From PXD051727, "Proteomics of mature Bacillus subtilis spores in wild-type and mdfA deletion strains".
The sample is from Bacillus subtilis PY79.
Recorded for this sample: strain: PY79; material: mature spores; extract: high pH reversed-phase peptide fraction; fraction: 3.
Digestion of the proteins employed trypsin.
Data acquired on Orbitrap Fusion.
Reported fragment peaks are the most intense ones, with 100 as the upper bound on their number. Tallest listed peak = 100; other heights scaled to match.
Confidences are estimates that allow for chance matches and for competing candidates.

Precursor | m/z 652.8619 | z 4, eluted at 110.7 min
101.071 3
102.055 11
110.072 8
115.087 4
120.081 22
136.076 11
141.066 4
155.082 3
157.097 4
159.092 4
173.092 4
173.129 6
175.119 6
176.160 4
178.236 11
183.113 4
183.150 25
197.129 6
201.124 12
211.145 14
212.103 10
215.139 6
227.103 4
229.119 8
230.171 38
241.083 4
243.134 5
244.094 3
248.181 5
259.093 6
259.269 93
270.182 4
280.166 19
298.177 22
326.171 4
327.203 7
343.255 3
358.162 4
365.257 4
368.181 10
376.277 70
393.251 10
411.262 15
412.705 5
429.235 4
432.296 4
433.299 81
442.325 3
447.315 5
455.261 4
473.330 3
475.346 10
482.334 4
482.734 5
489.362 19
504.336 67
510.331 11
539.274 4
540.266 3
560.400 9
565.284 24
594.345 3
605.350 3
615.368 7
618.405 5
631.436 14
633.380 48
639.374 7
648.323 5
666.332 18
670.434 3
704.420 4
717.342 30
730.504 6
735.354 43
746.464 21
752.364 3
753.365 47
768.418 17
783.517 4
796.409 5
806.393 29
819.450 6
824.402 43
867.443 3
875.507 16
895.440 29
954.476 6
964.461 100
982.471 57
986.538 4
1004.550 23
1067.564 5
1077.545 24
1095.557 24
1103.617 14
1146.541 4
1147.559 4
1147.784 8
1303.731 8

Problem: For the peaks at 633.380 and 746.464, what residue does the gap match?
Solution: The separation is 113.084, consistent with leucine or isoleucine (L/I) at residue mass 113.084.

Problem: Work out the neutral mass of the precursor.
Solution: Result 2607.418 Da; calc: (m/z − 1.00728) × 4.

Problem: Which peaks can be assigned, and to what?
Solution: b8-H2O (964.461) | y2 (433.299) | y1 (376.277) | y3 (504.336) | b8 (982.471) | y4 (633.380) | b5 (753.365) | b6 (824.402) | b5-H2O (735.354) | intact tag (230.171) | b6-H2O (806.393) | b7 (895.440) | int IP-CO (183.150) | b9 (1095.557) | b3 (565.284) | b9-H2O (1077.545) | y7 (1004.550) | int SIP (298.177) | y5 (746.464) | int SIP-H2O (280.166) | b4 (666.332) | y6 (875.507) | int SIPI (411.262) | y8 (1103.617) | int IP (211.145) | int SI (201.124) | immonium E (102.055) | immonium Y (136.076) | int PISLV (510.331) | y10 (1303.731) | int VE (229.119) | int PISLVE (639.374) | y4-H2O (615.368) | int EE (259.093) | a8 (954.476) | int SI-CO (173.129) | int EL-CO (215.139) | int EL (243.134) | b4-H2O (648.323) | a9 (1067.564) | a6 (796.409) | int VEE (358.162) | y7-H2O (986.538) | int SLVE (429.235) | int EE-H2O (241.083) | int SI-H2O (183.113) | a7 (867.443)

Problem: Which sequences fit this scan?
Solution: [TMT6plex]-YGN[Deamidated]TSAASIPISLVEELEAGK[TMT6plex] - strong, 95%

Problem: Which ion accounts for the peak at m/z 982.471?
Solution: Assignment for m/z 982.471: b8, i.e. the first 8 residues (YGNTSAAS), charge 1+.

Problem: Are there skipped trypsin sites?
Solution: No, none.